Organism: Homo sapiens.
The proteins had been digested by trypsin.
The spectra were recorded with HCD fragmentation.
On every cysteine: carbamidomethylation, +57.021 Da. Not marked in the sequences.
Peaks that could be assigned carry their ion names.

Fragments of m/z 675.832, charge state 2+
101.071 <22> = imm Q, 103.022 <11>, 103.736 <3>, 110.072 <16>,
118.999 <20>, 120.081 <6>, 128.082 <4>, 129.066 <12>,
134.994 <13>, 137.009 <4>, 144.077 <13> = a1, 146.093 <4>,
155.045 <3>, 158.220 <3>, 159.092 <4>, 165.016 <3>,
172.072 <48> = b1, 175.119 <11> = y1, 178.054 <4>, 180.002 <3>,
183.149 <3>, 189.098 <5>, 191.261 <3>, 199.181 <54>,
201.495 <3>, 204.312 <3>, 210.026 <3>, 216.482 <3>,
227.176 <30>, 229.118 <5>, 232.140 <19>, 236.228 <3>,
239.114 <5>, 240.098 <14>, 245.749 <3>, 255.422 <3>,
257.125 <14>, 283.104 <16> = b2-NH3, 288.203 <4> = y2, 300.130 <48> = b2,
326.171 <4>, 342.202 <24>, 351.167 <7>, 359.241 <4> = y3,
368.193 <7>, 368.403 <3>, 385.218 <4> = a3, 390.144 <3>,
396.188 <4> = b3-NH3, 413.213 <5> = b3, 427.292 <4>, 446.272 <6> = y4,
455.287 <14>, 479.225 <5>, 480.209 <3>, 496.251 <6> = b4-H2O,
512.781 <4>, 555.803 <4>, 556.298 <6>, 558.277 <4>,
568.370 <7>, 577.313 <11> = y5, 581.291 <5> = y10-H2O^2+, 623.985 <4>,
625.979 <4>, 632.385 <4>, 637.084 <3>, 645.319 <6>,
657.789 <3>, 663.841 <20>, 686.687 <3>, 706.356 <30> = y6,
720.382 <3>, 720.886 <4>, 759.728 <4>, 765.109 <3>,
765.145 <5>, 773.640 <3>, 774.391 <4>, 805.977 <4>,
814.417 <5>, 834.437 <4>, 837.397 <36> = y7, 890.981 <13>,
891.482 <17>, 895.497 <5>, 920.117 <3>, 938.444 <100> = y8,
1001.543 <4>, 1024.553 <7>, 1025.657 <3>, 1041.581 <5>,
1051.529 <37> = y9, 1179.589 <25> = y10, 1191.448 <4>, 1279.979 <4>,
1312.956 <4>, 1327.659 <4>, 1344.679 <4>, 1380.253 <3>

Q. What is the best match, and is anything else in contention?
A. [Carbamyl]-QQITMEMSALR
Posterior probability: 0.99

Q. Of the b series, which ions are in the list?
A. b1, b2 and b3.

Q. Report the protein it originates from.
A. Zinc finger protein 106 (ZNF106, Q9H2Y7), residues 1096 to 1106.

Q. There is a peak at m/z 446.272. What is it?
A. m/z 446.272 corresponds to y4, i.e. the last 4 residues (SALR), charge 1+.

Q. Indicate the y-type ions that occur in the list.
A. y1, y2, y3, y4, y5, y6, y7, y8, y9 and y10.